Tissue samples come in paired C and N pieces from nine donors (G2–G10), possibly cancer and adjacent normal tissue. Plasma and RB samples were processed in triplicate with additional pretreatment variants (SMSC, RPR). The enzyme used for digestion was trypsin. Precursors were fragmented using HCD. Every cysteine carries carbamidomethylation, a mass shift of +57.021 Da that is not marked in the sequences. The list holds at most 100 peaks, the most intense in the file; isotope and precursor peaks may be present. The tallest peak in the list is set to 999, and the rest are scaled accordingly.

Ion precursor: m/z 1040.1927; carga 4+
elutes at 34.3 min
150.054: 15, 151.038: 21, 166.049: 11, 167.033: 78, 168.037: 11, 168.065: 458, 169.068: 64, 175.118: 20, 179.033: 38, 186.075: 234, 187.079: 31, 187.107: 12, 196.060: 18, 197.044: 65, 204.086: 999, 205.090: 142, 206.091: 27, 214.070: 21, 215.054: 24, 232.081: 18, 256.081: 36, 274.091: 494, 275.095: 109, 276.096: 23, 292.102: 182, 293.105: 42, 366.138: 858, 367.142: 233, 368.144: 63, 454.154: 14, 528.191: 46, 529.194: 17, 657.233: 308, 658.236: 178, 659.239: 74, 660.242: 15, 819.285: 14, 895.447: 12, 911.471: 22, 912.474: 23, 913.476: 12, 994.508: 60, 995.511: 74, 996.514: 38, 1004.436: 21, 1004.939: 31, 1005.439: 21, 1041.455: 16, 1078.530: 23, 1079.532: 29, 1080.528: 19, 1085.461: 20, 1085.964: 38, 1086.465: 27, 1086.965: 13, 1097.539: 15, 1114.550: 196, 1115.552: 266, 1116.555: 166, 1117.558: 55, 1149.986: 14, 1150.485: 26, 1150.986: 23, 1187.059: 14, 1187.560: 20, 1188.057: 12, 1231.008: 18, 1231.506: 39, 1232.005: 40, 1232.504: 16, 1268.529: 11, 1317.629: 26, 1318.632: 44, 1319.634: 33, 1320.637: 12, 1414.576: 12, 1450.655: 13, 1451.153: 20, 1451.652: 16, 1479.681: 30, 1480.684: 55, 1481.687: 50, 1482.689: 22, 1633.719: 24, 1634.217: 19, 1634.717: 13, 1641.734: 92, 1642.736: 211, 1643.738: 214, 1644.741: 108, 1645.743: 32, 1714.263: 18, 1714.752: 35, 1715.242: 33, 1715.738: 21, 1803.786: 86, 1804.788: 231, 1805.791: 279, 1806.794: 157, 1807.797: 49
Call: not identified
Neutral mass: 4156.742 Da